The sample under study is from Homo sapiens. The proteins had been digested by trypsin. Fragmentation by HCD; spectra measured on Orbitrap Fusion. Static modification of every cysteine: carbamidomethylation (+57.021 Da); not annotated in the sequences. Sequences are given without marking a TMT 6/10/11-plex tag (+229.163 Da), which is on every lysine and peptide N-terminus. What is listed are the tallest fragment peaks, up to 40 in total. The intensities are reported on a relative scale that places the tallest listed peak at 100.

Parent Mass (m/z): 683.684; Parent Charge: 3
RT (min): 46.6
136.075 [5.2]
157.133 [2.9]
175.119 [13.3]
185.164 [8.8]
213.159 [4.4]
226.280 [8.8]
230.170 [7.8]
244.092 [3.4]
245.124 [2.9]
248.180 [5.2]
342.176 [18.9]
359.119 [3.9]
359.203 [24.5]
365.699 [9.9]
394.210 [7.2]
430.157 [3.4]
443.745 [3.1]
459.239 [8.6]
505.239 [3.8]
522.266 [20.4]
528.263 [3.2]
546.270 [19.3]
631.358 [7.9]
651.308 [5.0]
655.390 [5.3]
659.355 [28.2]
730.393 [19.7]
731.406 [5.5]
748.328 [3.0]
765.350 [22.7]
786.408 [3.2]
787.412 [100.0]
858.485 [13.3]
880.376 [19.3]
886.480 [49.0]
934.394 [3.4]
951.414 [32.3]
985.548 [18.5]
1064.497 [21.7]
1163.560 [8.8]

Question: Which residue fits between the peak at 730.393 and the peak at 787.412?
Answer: The match is glycine (G): gap 57.019, residue mass 57.021.

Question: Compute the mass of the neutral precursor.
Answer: (m/z − 1.00728) × 3 = 2048.030 Da.

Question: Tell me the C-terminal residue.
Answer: Residue: arginine (R).

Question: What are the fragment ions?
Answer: y1 175.12 | y3 359.20 | y4 522.27 | y5 651.31 | y6 765.35 | y7 880.38 | y8 951.41 | y9 1064.50 | y10 1163.56 | b2 459.24 | b3 546.27 | b4 659.36 | b5 730.39 | b6 787.41 | b7 886.48 | b8 985.55 | y2-NH3 245.12 | y3-NH3 342.18 | y4-NH3 505.24 | y6-NH3 748.33 | y8-NH3 934.39 | b3-H2O 528.26 | a4 631.36 | a7 858.49 | internal VI-CO 185.16 | internal VI 213.16 | internal NE 244.09 | internal DNE 359.12 | internal ADNE 430.16 | immonium Y 136.08 | whole tag 230.17

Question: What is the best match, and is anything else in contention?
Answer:
1) NDSLAGVVIADNEYPSR (confidence 99%)

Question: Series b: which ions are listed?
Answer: b2, b3, b4, b5, b6, b7 and b8.

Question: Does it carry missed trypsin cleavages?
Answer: It has none.

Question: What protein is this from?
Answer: Synaptobrevin homolog YKT6 (YKT6, O15498), residues 72 to 88.